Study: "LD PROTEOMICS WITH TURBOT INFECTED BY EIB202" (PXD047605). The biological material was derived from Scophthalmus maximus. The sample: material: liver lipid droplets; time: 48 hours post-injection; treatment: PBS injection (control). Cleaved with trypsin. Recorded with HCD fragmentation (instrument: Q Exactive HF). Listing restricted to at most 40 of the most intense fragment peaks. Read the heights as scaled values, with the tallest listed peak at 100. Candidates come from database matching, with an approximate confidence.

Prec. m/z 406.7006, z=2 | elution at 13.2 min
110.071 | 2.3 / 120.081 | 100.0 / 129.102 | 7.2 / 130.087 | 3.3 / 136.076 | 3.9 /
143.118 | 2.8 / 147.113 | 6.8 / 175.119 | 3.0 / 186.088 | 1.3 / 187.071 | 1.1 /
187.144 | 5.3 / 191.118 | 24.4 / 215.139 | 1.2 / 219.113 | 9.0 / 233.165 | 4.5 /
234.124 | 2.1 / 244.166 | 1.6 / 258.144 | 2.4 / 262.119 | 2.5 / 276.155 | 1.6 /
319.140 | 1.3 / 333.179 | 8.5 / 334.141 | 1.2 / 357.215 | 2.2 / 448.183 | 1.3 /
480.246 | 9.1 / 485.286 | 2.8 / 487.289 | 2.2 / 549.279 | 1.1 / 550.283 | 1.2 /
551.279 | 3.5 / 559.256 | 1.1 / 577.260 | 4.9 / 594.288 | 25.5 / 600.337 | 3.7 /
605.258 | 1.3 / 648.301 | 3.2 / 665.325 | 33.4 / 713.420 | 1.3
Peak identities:
- 120.081: imm(F)
- 665.325: y6
- 594.288: y5
- 191.118: a2
- 480.246: y4
- 219.113: b2
- 333.179: y3
- 129.102: y1-H2O
- 147.113: y1
- 577.260: y5-NH3
- 130.087: y1-NH3
- 648.301: y6-NH3
- 262.119: int NF
- 258.144: y2-H2O
- 234.124: int NF-CO
- 276.155: y2
- 319.140: int NFG
- 186.088: int AN
- 448.183: int NFGE
- 334.141: int FGE
- 187.071: int GE
Call: FANFGEK
Estimated probability: 0.99
Mods: none; Precursor mass error: +0.2 ppm; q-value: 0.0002; Residues whose order the peaks leave open: none